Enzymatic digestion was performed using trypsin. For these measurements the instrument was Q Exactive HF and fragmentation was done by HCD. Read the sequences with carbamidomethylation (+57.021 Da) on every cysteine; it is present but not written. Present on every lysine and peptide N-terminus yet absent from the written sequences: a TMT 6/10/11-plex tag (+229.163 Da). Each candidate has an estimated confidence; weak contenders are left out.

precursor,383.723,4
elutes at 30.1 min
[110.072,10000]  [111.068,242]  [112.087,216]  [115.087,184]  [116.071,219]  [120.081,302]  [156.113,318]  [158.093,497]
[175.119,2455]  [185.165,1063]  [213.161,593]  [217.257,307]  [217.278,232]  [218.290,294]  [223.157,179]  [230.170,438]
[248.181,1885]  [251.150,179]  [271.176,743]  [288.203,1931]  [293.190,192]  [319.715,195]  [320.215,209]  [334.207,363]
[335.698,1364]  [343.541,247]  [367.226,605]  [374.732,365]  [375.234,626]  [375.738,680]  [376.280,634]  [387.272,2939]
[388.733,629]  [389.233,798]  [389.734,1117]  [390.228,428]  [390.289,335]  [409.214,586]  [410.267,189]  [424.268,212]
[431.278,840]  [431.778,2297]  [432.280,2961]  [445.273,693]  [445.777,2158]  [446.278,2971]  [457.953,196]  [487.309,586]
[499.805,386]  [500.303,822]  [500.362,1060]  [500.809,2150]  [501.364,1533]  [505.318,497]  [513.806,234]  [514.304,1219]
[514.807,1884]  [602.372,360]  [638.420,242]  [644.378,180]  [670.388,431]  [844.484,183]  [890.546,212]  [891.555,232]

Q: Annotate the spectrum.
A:
y(1): 376.280
y(2): 505.318
y(3): 602.372
b(1): 367.226
b(2): 514.304
b(4): 670.388
b(4)^2: 335.698
b(5)^2: 409.214
y(2)-H2O: 487.309
y(5)-H2O: 844.484
Imm-H: 110.072
Imm-F: 120.081
cleaved tag: 230.170

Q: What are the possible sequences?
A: HFVGM(+15.99)LPEK, probability 99%